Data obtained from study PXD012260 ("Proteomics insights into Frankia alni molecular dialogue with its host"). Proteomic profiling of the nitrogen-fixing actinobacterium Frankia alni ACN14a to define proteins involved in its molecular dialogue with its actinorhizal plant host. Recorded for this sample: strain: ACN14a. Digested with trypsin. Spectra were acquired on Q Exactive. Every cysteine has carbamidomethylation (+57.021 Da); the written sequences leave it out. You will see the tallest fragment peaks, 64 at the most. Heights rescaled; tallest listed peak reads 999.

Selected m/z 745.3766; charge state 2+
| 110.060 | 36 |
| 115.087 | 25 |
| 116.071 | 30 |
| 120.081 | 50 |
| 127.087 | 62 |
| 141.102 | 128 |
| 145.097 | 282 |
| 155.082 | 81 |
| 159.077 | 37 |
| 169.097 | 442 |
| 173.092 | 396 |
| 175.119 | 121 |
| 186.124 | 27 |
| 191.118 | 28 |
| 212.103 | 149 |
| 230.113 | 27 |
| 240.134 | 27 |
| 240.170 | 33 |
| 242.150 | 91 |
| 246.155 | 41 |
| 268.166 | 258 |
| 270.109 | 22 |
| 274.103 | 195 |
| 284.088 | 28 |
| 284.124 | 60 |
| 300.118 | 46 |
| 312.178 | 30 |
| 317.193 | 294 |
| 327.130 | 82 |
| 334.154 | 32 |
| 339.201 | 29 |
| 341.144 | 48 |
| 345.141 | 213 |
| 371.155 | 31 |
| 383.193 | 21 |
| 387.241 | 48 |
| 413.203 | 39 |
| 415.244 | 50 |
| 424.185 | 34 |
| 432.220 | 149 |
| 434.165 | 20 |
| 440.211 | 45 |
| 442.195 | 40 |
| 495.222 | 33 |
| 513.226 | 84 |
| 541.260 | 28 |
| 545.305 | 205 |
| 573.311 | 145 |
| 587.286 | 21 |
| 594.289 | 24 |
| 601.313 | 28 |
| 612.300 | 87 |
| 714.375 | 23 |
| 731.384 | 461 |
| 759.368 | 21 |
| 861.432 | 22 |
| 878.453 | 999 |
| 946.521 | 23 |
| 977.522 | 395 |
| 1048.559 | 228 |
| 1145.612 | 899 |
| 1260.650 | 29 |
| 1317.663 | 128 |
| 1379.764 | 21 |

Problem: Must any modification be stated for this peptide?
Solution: None to report.

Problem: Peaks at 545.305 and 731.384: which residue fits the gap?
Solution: A gap of 186.079 fits tryptophan (W), residue mass 186.079.

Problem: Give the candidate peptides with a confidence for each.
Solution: ATGDPAVFWLDAAR
Certainty: confident

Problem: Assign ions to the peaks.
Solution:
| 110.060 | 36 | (?)
| 115.087 | 25 | (?)
| 116.071 | 30 | (?)
| 120.081 | 50 | (F immonium)
| 127.087 | 62 | (?)
| 141.102 | 128 | (internal-PA-CO)
| 145.097 | 282 | (a2)
| 155.082 | 81 | (b2-H2O)
| 159.077 | 37 | (internal-TG)
| 169.097 | 442 | (internal-PA)
| 173.092 | 396 | (b2)
| 175.119 | 121 | (y1)
| 186.124 | 27 | (?)
| 191.118 | 28 | (?)
| 212.103 | 149 | (b3-H2O)
| 230.113 | 27 | (b3)
| 240.134 | 27 | (?)
| 240.170 | 33 | (?)
| 242.150 | 91 | (?)
| 246.155 | 41 | (y2)
| 268.166 | 258 | (internal-PAV)
| 270.109 | 22 | (internal-GDP)
| 274.103 | 195 | (internal-TGD)
| 284.088 | 28 | (?)
| 284.124 | 60 | (internal-DPA)
| 300.118 | 46 | (?)
| 312.178 | 30 | (?)
| 317.193 | 294 | (y3)
| 327.130 | 82 | (b4-H2O)
| 334.154 | 32 | (internal-FW)
| 339.201 | 29 | (?)
| 341.144 | 48 | (internal-GDPA)
| 345.141 | 213 | (b4)
| 371.155 | 31 | (internal-TGDP)
| 383.193 | 21 | (internal-DPAV)
| 387.241 | 48 | (?)
| 413.203 | 39 | (?)
| 415.244 | 50 | (?)
| 424.185 | 34 | (b5-H2O)
| 432.220 | 149 | (y4)
| 434.165 | 20 | (?)
| 440.211 | 45 | (?)
| 442.195 | 40 | (b5)
| 495.222 | 33 | (b6-H2O)
| 513.226 | 84 | (b6)
| 541.260 | 28 | (?)
| 545.305 | 205 | (y5)
| 573.311 | 145 | (y10 2+)
| 587.286 | 21 | (?)
| 594.289 | 24 | (b7-H2O)
| 601.313 | 28 | (internal-PAVFW)
| 612.300 | 87 | (b7)
| 714.375 | 23 | (?)
| 731.384 | 461 | (y6)
| 759.368 | 21 | (b8)
| 861.432 | 22 | (y7-NH3)
| 878.453 | 999 | (y7)
| 946.521 | 23 | (?)
| 977.522 | 395 | (y8)
| 1048.559 | 228 | (y9)
| 1145.612 | 899 | (y10)
| 1260.650 | 29 | (?)
| 1317.663 | 128 | (y12)
| 1379.764 | 21 | (?)

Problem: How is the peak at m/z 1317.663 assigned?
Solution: The annotation at m/z 1317.663 is y12, which stands for the last 12 residues (GDPAVFWLDAAR), charge 1+.

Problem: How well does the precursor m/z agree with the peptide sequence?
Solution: The calculated m/z equals 745.3753; accordingly, the error equals +1.7 ppm.

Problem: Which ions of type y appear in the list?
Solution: y1, y2, y3, y4, y5, y6, y7, y8, y9, y10 and y12.

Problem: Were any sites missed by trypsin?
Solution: Zero.